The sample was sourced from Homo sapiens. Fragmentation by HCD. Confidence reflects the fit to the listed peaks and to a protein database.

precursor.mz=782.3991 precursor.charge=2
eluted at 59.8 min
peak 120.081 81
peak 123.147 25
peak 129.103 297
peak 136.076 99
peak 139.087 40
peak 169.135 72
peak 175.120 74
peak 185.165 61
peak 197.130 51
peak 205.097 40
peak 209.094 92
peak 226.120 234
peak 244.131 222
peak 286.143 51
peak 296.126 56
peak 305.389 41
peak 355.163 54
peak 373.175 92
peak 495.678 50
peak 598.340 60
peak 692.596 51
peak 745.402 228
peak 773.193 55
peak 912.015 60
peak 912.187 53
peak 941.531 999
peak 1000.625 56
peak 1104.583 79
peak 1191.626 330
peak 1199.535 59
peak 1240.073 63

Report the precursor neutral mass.
The neutral mass is 1562.784 Da, from (m/z − 1.00728) × 2.

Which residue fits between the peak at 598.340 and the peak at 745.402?
It works out to 147.062, which fits phenylalanine (F) (residue mass 147.068).

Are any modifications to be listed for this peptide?
None.

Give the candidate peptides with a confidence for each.
  DKESYPVFYLFR 0.99

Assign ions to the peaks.
F immonium at 120.081; Y immonium at 136.076; int. PV-28 at 169.135; y1 at 175.120; int. PV at 197.130; b2-18 at 226.120; b2 at 244.131; b3-18 at 355.163; b3 at 373.175; y4 at 598.340; y5 at 745.402; y7 at 941.531; y9 at 1191.626

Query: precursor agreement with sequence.
Taking 782.3957 as the calculated m/z, the error equals +4.3 ppm.